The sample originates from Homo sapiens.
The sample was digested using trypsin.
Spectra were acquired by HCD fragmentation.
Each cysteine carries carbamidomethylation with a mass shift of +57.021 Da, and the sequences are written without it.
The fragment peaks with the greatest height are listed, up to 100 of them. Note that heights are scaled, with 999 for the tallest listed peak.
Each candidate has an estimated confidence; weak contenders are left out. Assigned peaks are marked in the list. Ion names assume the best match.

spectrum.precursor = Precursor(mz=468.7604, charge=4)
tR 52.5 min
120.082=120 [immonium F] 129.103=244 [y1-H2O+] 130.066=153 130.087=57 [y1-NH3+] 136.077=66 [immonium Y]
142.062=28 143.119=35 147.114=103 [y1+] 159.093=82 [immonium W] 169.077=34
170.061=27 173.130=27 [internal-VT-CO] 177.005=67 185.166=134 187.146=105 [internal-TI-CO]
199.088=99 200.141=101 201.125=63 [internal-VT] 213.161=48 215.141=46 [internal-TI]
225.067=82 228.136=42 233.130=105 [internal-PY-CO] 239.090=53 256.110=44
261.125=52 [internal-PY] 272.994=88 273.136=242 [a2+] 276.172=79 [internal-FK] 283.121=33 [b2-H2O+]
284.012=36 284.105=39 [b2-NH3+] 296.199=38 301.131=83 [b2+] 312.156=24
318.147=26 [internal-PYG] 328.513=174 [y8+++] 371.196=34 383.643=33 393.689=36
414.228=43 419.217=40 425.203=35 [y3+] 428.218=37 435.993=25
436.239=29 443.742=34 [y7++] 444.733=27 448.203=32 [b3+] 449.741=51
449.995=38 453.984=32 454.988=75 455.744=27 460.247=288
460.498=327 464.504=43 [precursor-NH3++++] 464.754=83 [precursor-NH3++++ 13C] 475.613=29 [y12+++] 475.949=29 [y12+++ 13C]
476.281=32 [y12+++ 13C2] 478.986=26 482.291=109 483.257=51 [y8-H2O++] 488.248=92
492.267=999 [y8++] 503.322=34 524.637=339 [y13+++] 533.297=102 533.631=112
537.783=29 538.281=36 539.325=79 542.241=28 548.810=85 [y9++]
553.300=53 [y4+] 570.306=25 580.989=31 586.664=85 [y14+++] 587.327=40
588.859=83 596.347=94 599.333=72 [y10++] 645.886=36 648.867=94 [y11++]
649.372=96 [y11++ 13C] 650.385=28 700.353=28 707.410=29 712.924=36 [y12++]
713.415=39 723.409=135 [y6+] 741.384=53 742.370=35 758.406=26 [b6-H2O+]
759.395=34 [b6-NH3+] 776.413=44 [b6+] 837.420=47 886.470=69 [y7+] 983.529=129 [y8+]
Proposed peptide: NWFKVTIPYGIKYDK
Certainty: high
Alternatives: none in contention
Intensity explained: 56%; Cleavages seen: 12 of 14; Stretches of unproven order: G10-I11, Y13-D14